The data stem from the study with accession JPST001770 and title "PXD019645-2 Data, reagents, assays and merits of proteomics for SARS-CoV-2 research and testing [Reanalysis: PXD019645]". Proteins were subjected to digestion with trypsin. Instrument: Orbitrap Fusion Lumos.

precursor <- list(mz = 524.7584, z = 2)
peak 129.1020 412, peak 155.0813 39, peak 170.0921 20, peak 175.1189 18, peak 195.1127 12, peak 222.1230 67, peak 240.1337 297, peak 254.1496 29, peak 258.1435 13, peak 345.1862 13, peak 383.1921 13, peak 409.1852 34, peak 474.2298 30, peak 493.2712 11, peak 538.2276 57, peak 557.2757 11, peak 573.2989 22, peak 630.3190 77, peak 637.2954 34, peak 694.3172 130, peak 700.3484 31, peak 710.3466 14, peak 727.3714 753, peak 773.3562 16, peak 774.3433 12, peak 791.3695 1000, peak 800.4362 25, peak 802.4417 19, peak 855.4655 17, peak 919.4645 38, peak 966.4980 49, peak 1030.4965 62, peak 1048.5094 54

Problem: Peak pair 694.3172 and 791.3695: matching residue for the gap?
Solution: Measured gap 97.0523 versus residue mass 97.0528: a match to proline (P).

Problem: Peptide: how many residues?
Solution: 9 residues long.

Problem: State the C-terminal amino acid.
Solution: Arginine, i.e. R.

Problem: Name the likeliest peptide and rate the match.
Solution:
- EKPGVESM[Oxidation]R, firm

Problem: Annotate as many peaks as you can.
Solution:
155.0813	int PG
175.1189	y1
240.1337	b2-H2O
254.1496	int PGV
258.1435	b2
345.1862	y3-CH4SO
383.1921	int PGVE
409.1852	y3
474.2298	y4-CH4SO
493.2712	b5-H2O
538.2276	y4
573.2989	y5-CH4SO
630.3190	y6-CH4SO
637.2954	y5
694.3172	y6
727.3714	y7-CH4SO
773.3562	y7-H2O
774.3433	y7-NH3
791.3695	y7
855.4655	y8-CH4SO
919.4645	y8
1048.5094	precursor

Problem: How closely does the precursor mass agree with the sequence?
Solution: A theoretical m/z of 524.7582 puts the error at +0.3 ppm.

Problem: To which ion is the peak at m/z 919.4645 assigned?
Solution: m/z 919.4645, ion y8, the last 8 residues (KPGVESMR), charge 1+.